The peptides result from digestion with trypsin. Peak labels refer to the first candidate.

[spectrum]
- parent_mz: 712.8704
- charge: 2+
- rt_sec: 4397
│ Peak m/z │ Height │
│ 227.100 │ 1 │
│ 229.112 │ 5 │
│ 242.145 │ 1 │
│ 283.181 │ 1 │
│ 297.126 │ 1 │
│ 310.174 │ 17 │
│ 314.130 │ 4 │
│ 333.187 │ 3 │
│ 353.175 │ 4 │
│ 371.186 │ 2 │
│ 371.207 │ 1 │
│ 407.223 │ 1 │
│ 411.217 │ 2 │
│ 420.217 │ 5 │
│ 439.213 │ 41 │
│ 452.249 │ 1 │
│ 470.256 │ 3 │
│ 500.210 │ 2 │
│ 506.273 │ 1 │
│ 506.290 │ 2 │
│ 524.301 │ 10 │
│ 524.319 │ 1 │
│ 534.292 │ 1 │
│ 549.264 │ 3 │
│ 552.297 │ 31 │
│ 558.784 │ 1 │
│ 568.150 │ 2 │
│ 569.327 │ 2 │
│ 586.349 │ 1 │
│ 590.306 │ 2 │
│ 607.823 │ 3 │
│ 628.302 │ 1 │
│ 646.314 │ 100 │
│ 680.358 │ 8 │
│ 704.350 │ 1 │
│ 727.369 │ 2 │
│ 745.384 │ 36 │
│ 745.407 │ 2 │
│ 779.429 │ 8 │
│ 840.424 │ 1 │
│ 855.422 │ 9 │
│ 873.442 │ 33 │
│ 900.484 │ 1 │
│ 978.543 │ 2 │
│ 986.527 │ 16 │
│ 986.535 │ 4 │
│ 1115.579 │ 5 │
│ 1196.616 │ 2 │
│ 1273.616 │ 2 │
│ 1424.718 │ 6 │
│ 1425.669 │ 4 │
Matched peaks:
y(2) 333.187
y(3) 420.217
y(4) 549.264
y(5) 646.314
y(6) 745.384
y(7) 873.442
y(8) 986.527
y(9) 1115.579
y(10)²⁺ 607.823
b(3) 310.174
b(4) 439.213
b(5) 552.297
b(6) 680.358
b(7) 779.429
y(5)-H2O 628.302
y(6)-H2O 727.369
y(7)-H2O 855.422
y(10)-H2O 1196.616
b(5)-H2O 534.292
p-NH3²⁺ 704.350
int(PE) 227.100
int(PES) 314.130
int(VEIQ) 470.256
int(PESW) 500.210
Candidates, best first:
1. [-17.0265]-QVVEIQVPESWK (confident)
Mods: cyclisation to pyroglutamate on the N-terminus
Molecular formula: C66H101N15O20
Monoisotopic mass: 1423.7347 Da
Error: -6.0 ppm
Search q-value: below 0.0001
Order not fixed by the main ion series: Q1-V2, W11-K12